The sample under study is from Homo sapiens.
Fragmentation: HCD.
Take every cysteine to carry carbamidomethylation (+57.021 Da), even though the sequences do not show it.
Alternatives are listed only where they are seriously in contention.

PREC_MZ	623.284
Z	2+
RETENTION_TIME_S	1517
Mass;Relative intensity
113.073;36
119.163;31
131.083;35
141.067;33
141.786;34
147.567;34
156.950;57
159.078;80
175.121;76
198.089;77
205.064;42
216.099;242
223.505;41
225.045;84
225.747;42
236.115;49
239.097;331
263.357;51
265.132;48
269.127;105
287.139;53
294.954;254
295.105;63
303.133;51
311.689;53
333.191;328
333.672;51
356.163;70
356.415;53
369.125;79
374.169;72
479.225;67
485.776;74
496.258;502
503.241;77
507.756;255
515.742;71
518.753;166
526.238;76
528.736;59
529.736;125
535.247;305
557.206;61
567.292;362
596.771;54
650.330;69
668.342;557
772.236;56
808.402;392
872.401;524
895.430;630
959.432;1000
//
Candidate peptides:
* ASQSGM(ox)TAYGTR (prob. 99%)
Chemical formula: C49H80N16O20S
Calculated mass: 1244.5456 Da
Bond coverage: 8 of 11
From protein: Calponin-2 (CNN2, Q99439)
Protein positions: 176-187
Protein's organism: Homo sapiens
Stretches of unproven order: A1-S2, G5-M6, G10-T11
What each peak is: 175.12 y1+ | 333.19 y3+ | 496.26 y4+ | 567.29 y5+ | 668.34 y6+ | 872.40 y8+ | 959.43 y9+ | 159.08 b2+ | 287.14 b3+ | 374.17 b4+ | 479.23 y4-NH3+ | 650.33 y6-H2O+ | 808.40 y8-CH4SO+ | 895.43 y9-CH4SO+ | 535.25 y10-H2O++ | 141.07 b2-H2O+ | 269.13 b3-H2O+ | 356.16 b4-H2O+ | 131.08 a2+ | 198.09 SQ-H2O internal | 216.10 SQ internal | 303.13 SQS internal